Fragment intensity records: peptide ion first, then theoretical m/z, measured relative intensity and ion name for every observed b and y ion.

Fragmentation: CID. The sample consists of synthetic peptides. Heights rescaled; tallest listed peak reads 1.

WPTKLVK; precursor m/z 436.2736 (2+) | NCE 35
147.113,0.24 y1;
244.184,0.01 y4^2+;
246.181,0.06 y2;
257.145,0.02 b4^2+;
284.139,0.20 b2;
294.708,0.04 y5^2+;
313.687,0.01 b5^2+;
343.234,0.20 y6^2+;
359.265,0.07 y3;
363.221,0.10 b6^2+;
385.187,0.05 b3;
487.360,0.04 y4;
513.282,0.04 b4;
588.408,0.47 y5;
626.366,0.05 b5;
685.461,1.00 y6;
725.434,0.40 b6

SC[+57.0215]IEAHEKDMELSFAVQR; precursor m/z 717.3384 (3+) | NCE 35
237.145,0.01 y4^2+;
248.070,0.13 b2;
303.178,0.06 y2;
310.679,0.01 y5^2+;
349.650,0.01 b6^2+;
354.195,0.02 y6^2+;
361.154,0.07 b3;
402.246,0.18 y3;
410.737,0.03 y7^2+;
414.171,0.01 b7^2+;
473.283,0.40 y4;
475.259,0.03 y8^2+;
478.219,0.03 b8^2+;
490.197,0.07 b4;
535.732,0.19 b9^2+;
540.779,0.06 y9^2+;
561.234,0.06 b5;
598.292,0.02 y10^2+;
601.252,0.16 b10^2+;
620.352,0.63 y5;
662.340,0.10 y11^2+;
665.774,0.57 b11^2+;
698.293,0.13 b6;
707.383,1.00 y6;
722.316,0.02 b12^2+;
726.861,0.02 y12^2+;
765.832,0.39 b13^2+;
795.391,0.26 y13^2+;
820.468,0.55 y7;
827.335,0.09 b7;
830.909,0.22 y14^2+;
839.366,0.23 b14^2+;
874.885,0.26 b15^2+;
895.431,0.41 y15^2+;
924.419,0.13 b16^2+;
949.510,0.22 y8;
951.973,0.60 y16^2+;
955.430,0.13 b8;
988.448,0.12 b17^2+;
1031.988,0.02 y17^2+;
1070.457,0.10 b9;
1080.551,0.10 y9;
1195.578,0.06 y10;
1201.498,0.04 b10;
1323.673,0.01 y11;
1330.540,0.04 b11;
1443.624,0.01 b12;
1452.715,0.01 y12;
1530.656,0.01 b13;
1589.774,0.01 y13

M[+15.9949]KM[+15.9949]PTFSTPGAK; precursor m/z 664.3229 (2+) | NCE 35
218.150,0.01 y2;
275.171,0.02 y3;
276.138,0.20 b2;
354.190,0.02 y7^2+;
372.224,0.16 y4;
423.173,0.20 b3;
428.191,0.01 b7^2+;
453.240,0.01 y9^2+;
473.272,0.03 y5;
520.226,0.01 b4;
526.758,0.05 y10^2+;
527.241,0.05 b9^2+;
555.752,0.03 b10^2+;
560.304,0.08 y6;
590.805,0.19 y11^2+;
591.270,0.19 b11^2+;
621.273,0.10 b5;
707.372,0.05 y7;
768.342,0.04 b6;
808.420,0.02 y8;
855.374,0.03 b7;
905.473,1.00 y9;
956.422,0.11 b8;
1052.508,0.34 y10;
1053.474,0.14 b9;
1110.496,0.01 b10;
1180.603,0.07 y11;
1181.533,0.08 b11

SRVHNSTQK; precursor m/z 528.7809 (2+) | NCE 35
147.113,0.01 y1;
232.129,0.01 y4^2+;
244.140,0.76 b2;
275.171,0.10 y2;
289.151,0.02 y5^2+;
341.175,0.05 b6^2+;
343.209,0.07 b3;
376.219,0.06 y3;
407.214,0.33 y7^2+;
463.251,0.14 y4;
480.268,0.11 b4;
485.265,0.50 y8^2+;
577.294,0.03 y5;
594.311,0.03 b5;
681.343,0.10 b6;
714.353,0.05 y6;
782.390,0.32 b7;
813.421,1.00 y7;
910.449,0.62 b8;
969.522,0.01 y8

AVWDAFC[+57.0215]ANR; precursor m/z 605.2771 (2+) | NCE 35
171.113,0.01 b2;
175.119,0.01 y1;
289.162,0.04 y2;
334.153,0.01 y5^2+;
357.192,0.05 b3;
360.199,0.14 y3;
369.671,0.01 y6^2+;
427.185,0.01 y7^2+;
472.219,0.04 b4;
520.224,1.00 y8^2+;
520.230,1.00 y4;
543.256,0.19 b5;
569.759,0.02 y9^2+;
667.298,0.31 y5;
690.325,0.12 b6;
738.335,0.11 y6;
850.355,0.05 b7;
853.362,0.14 y7;
921.392,0.07 b8;
1035.435,0.04 b9;
1039.441,0.11 y8

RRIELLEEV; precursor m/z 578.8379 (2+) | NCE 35
247.129,0.02 y2;
278.172,0.14 b4^2+;
313.210,0.03 b2;
334.714,0.10 b5^2+;
376.171,0.02 y3;
391.256,0.25 b6^2+;
426.294,0.04 b3;
455.777,1.00 b7^2+;
489.255,0.04 y4;
500.787,0.01 y8^2+;
520.298,0.76 b8^2+;
555.336,0.15 b4;
602.340,0.02 y5;
668.420,0.02 b5;
731.382,0.01 y6;
781.504,0.03 b6;
844.466,0.01 y7;
910.547,0.03 b7;
1000.567,0.01 y8;
1039.589,0.01 b8

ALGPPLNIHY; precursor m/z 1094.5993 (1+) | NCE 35
319.140,0.02 y2;
339.203,0.01 b4;
432.224,0.03 y3;
436.255,0.02 b5;
546.267,0.10 y4;
549.340,0.05 b6;
659.351,0.03 y5;
663.382,0.13 b7;
756.404,0.13 y6;
776.466,0.42 b8;
853.457,0.80 y7;
910.478,0.91 y8;
913.525,1.00 b9;
1023.562,0.05 y9

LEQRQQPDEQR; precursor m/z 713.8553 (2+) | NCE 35
243.134,0.01 b2;
303.178,0.28 y2;
371.193,0.01 b3;
392.209,0.01 b6^2+;
432.220,0.41 y3;
450.712,0.01 y7^2+;
498.249,0.01 b8^2+;
527.294,0.06 b4;
528.763,0.02 y8^2+;
547.247,0.01 y4;
562.770,0.01 b9^2+;
592.792,1.00 y9^2+;
626.799,0.01 b10^2+;
644.300,0.20 y5;
655.352,0.05 b5;
657.313,0.01 y10^2+;
772.358,0.03 y6;
783.411,0.17 b6;
880.464,0.01 b7;
900.417,0.07 y7;
995.490,0.66 b8;
1124.533,0.27 b9;
1184.577,0.01 y9;
1252.592,0.07 b10

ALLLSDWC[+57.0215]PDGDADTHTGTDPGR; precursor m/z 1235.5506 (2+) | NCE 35
411.297,0.04 b4;
444.220,0.02 y4;
498.329,0.02 b5;
545.268,0.04 y5;
564.257,0.01 y11^2+;
602.289,0.09 y6;
613.356,0.11 b6;
703.337,0.15 y7;
756.321,0.08 y15^2+;
799.435,0.15 b7;
836.337,0.04 y16^2+;
840.396,0.11 y8;
884.386,0.01 b16^2+;
929.376,0.42 y17^2+;
941.444,0.67 y9;
959.466,0.35 b8;
963.420,0.01 b18^2+;
986.890,0.07 y18^2+;
1030.406,0.18 y19^2+;
1056.470,0.15 y10;
1056.518,0.15 b9;
1071.458,0.06 b20^2+;
1086.948,0.15 y20^2+;
1127.508,0.65 y11;
1143.490,0.14 y21^2+;
1148.495,0.02 b22^2+;
1171.545,0.48 b10;
1242.535,0.01 y12;
1299.556,0.83 y13;
1343.594,0.21 b12;
1414.583,0.10 y14;
1414.631,0.10 b13;
1511.636,1.00 y15;
1529.658,0.34 b14;
1630.705,0.02 b15;
1671.666,0.22 y16;
1767.764,0.13 b16;
1857.746,0.13 y17;
1868.812,0.14 b17;
1925.833,0.03 b18;
1972.773,0.05 y18

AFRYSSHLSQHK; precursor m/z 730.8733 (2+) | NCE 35
219.113,0.01 b2;
284.172,0.10 y2;
356.674,0.01 b6^2+;
375.206,0.07 y6^2+;
375.214,0.07 b3;
412.230,0.02 y3;
425.204,0.04 b7^2+;
462.238,0.01 y8^2+;
481.746,0.11 b8^2+;
499.262,0.25 y4;
525.262,0.06 b9^2+;
538.277,0.05 b4;
589.291,0.20 b10^2+;
612.346,0.15 y5;
621.821,0.06 y10^2+;
625.309,0.10 b5;
657.821,1.00 b11^2+;
695.355,0.04 y11^2+;
712.341,0.37 b6;
749.405,0.05 y6;
836.437,0.07 y7;
849.400,0.29 b7;
923.469,0.04 y8;
962.484,0.55 b8;
1049.516,0.21 b9;
1086.533,0.12 y9;
1177.575,0.66 b10;
1242.634,0.01 y10;
1314.634,0.09 b11